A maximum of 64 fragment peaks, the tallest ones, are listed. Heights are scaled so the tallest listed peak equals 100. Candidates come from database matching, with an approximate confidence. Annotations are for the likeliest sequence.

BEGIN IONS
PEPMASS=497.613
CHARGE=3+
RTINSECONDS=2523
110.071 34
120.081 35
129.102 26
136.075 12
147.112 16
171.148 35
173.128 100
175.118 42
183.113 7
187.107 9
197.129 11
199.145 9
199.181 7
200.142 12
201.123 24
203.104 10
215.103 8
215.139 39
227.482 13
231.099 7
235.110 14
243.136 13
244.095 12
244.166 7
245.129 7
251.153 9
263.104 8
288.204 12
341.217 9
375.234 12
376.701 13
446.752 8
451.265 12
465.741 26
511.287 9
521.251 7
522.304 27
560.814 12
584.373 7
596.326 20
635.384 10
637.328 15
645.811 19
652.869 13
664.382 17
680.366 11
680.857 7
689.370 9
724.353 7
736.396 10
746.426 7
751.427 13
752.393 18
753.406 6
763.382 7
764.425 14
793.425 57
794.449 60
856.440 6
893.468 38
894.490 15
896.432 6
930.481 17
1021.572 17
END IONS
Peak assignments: [(175.118, "y(1) +R"), (288.204, "y(2) +L"), (451.265, "y(3) +Y"), (522.304, "y(4) +A"), (635.384, "y(5) +L"), (764.425, "y(6) +E"), (893.468, "y(7) +E"), (1021.572, "y(8) +K"), (511.287, "y(8)(2+)"), (689.370, "y(11)(2+) +ENL"), (243.136, "b(2) +IE"), (856.440, "b(7)"), (746.426, "y(6)-18"), (680.366, "y(11)-18(2+)"), (680.857, "y(11)-17(2+)"), (215.139, "a(2)"), (136.075, "Y immonium")]
Leading candidate: IENLKEELAYLR (confidence 0.99)
Chemical formula: C67H111N17O21
Calculated monoisotopic mass: 1489.8140 Da
Share of listed intensity explained: 26%
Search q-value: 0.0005
Specificity: one end was not made by the enzyme

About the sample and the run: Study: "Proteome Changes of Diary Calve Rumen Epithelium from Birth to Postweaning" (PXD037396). Organism of origin: Bos taurus. The sample: strain: Holstein; material: rumen epithelium. Proteolytic enzyme: trypsin. Spectra were recorded on Q Exactive HF using HCD fragmentation.